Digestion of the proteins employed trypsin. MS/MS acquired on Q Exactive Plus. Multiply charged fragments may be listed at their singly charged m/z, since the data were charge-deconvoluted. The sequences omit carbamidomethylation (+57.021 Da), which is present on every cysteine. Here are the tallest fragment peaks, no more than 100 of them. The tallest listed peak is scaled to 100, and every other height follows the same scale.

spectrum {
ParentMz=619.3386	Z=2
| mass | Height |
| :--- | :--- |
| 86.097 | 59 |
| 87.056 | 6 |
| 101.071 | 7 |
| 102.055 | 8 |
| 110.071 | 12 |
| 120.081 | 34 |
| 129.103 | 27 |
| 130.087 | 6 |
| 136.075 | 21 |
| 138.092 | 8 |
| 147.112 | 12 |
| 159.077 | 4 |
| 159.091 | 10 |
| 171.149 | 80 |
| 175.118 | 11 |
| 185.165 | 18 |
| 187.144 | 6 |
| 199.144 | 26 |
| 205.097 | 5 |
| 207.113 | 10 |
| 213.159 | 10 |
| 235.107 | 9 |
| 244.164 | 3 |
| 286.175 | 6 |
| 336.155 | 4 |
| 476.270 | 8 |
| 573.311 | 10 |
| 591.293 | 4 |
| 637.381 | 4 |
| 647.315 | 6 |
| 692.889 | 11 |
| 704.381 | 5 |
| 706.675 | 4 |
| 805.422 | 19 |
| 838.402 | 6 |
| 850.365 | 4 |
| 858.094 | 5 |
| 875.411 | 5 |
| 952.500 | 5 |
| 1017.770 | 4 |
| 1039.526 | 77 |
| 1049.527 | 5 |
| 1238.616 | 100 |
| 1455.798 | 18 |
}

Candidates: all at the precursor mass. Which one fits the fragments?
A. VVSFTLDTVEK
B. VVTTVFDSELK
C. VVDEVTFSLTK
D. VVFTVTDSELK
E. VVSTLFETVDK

(A)
Series b and y, matched ions: 9 for A, 5 for B, 3 for C, 5 for D and 6 for E.

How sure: firm
Interpreted peaks: 86.097: immonium L/I, 102.055: immonium E, 120.081: immonium F, 129.103: y1-H2O, 130.087: y1-NH3, 147.112: y1, 171.149: a2, 199.144: b2, 207.113: int(SF-CO), 235.107: int(SF), 286.175: b3, 336.155: int(SFT), 476.270: y4, 591.293: y5, 704.381: y6, 805.422: y7, 952.500: y8, 1039.526: y9